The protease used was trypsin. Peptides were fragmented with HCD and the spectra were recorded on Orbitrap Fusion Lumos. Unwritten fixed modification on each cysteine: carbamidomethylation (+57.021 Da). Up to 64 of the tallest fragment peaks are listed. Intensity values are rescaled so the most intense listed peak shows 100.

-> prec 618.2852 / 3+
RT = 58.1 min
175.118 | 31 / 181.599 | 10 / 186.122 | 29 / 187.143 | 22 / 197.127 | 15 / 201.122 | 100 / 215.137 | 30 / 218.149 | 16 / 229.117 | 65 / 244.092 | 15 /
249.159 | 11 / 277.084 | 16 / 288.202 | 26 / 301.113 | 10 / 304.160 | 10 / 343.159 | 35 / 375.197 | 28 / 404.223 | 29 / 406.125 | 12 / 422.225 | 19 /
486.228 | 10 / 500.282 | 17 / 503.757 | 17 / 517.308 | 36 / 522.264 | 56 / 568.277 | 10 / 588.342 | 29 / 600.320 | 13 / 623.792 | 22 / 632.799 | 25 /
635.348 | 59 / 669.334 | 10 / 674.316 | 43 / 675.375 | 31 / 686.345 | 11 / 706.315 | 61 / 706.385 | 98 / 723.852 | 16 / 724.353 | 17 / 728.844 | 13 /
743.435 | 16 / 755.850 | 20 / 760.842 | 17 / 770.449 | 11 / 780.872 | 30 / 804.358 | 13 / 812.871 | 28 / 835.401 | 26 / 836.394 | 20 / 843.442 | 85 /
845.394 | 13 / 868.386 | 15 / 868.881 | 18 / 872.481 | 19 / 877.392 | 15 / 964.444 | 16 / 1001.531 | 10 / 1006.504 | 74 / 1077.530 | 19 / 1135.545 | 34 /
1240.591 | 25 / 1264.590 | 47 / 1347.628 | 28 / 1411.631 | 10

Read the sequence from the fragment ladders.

From precursor m/z 618.2852 and charge 3+, the neutral mass comes to 1851.834 Da.

The y ions, taken from the C-terminus, build up from water plus a proton (19.018):
y1 175.118: +156.100 = R
y2 304.160: +129.042 = E
y3 375.197: +71.037 = A
y4 522.264: +147.067 = F
y5 635.348: +113.084 = L/I
y6 706.385: +71.037 = A
y7 843.442: +137.057 = H
y8 1006.504: +163.062 = Y
y9 1135.545: +129.041 = E
y10 1264.590: +129.045 = E
y11 1411.631: +147.041 = M(+15.99)
Gap between the last y ion and the whole peptide (MH+): 441.21 = a gap, not read here

b series, read from the N-terminus, starting from a proton (1.007):
b2 229.117: +228.110 = a gap that may be D + L/I, or E + V, or M + P (this step gives no order)
b3 343.159: +114.042 = N

Across the two ladders, b 343.159 to the complement of y 1411.631: 99.06 = V

What the steps support is [228.110 Da]NVM[Oxidation]EEYHALFAER; they leave the rest open. Each L may be isoleucine.

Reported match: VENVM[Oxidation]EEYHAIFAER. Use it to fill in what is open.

228.110: VE, 228.111 by calculation
Whole peptide: calculated 1851.846 Da, measured 1851.834.

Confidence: very high
Labelled peaks:
175.12 → y1
201.12 → a2
229.12 → b2
244.09 → int(EN)
277.08 → int(M[Oxidation]E)
304.16 → y2
343.16 → b3
375.20 → y3
406.13 → int(M[Oxidation]EE)
422.23 → y7 2+
503.76 → y8 2+
522.26 → y4
568.28 → y9 2+
623.79 → y10-H2O 2+
632.80 → y10 2+
635.35 → y5
674.32 → y11-CH4SO 2+
706.32 → y11 2+
706.39 → y6
723.85 → y12-CH4SO 2+
724.35 → y12-CH4SO 2+ iso1
755.85 → y12 2+
780.87 → y13-CH4SO 2+
804.36 → y13-NH3 2+
812.87 → y13 2+
843.44 → y7
845.39 → y14-CH4SO 2+
868.39 → y14-H2O 2+
868.88 → y14-NH3 2+
877.39 → y14 2+
1006.50 → y8
1135.55 → y9
1264.59 → y10
1347.63 → y11-CH4SO
1411.63 → y11